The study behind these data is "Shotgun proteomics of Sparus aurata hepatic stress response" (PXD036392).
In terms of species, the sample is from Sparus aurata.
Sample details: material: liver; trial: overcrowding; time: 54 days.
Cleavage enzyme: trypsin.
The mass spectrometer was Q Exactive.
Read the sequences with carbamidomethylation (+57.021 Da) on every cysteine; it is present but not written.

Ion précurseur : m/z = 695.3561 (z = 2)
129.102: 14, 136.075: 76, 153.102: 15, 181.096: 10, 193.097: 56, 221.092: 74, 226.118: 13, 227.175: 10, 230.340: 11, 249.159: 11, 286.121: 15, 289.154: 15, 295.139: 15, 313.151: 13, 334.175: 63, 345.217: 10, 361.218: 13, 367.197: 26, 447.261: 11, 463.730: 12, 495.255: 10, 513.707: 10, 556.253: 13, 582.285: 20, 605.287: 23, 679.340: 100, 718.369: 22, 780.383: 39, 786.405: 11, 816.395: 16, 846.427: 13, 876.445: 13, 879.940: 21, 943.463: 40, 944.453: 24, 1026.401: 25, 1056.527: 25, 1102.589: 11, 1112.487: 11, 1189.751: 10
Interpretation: GYILYTPSQYGK
Certainty: confident, 99%
Modifications: none
Molecular formula: C66H96N14O19
Calculated monoisotopic mass: 1388.6976 Da
Explained intensity: 59%
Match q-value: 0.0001
Source protein: phosphoethanolamine N-methyltransferase (pmt, A0A671VYI3)
Residues: 406-417
Neutral mass: 1388.698 Da
Stretches of unproven order: G1-Y2, Y10-K12
Explained peaks:
367.20  y3 +YGK
495.26  y4 +Q
582.29  y5 +S
679.34  y6 +P
780.38  y7 +T
1056.53  y9 +LY
221.09  b2 +GY
334.18  b3 +I
447.26  b4 +L
129.10  y1-18
193.10  a2
227.18  internal IL
295.14  internal PSQ-18
313.15  internal PSQ
136.08  Imm-Y
Apparently also in the isolation window: YCGYRPDNIPQLEDVSR (3+), giving y3 361.22, y5 605.29, y6 718.37, y7 846.43, b8 1026.40